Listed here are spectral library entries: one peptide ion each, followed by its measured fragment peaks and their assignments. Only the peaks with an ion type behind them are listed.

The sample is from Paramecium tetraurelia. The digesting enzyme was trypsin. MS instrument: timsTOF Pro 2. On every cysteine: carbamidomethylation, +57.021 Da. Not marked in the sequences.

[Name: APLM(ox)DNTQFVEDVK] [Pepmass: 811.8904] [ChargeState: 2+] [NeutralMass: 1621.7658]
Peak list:
120.081 = 13 = F immonium
129.102 = 19 = y1-H2O
130.087 = 19 = y1-NH3
141.102 = 36 = a2
147.113 = 42 = y1
169.097 = 48 = b2
183.149 = 26 = int. PL-CO
211.143 = 14 = int. PL
246.181 = 58 = y2
282.181 = 20 = b3
344.146 = 6 = int. VED
358.178 = 19 = int. PLM(ox)
361.208 = 23 = y3
365.217 = 11 = b4-CH4SO
429.216 = 20 = b4
473.207 = 15 = int. PLM(ox)D
490.251 = 41 = y4
544.245 = 8 = b5
589.316 = 25 = y5
658.290 = 7 = b6
736.384 = 28 = y6
864.444 = 20 = y7
887.391 = 30 = b8
965.492 = 20 = y8
1034.457 = 9 = b9
1079.535 = 37 = y9
1133.521 = 11 = b10
1194.564 = 87 = y10
1277.603 = 67 = y11-CH4SO
1341.611 = 44 = y11
1377.600 = 9 = b12
1454.681 = 34 = y12
1487.741 = 16 = y13-CH4SO
1551.731 = 69 = y13
1622.773 = 100 = p
Chance of being right: 99%